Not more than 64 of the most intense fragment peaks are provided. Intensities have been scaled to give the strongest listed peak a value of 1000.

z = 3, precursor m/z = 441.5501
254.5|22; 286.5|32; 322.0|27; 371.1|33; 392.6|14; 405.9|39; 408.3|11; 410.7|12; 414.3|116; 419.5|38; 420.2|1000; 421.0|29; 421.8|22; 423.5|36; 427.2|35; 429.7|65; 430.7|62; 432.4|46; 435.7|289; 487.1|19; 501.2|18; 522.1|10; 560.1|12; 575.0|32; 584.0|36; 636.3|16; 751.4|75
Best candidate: [TMT6plex]-EYNDHIM[Oxidation]R, probability 0.99
Formula: C53[13C]4H88N15[15N]O18S | Bonds covered: 3 of 7 | Measured neutral mass: 1321.628 Da | Order not shown by the fragments: E1-D4, H5-I6
Fragment ions:
322.0: y2
575.0: b7^2
751.4: b4

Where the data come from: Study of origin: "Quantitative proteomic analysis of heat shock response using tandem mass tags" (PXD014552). This one is from Saccharomyces cerevisiae. Reduction (TCEP), alkylation (iodoacetamide), chloroform-methanol cleanup, trypsin digestion, Sep-Pak desalting, TMT 2-plex labelling, basic-pH C18 fractionation into super-fractions, nano-LC C18 on Orbitrap Fusion/Lumos with CID MS2 ion trap and SPS-HCD MS3 (multinotch). Experimental condition: run type: fraction series; method: TMT 2-plex, multinotch SPS-MS3, Orbitrap Fusion; fraction: fraction 10. The fragment scans are low resolution (about ±0.5 m/z).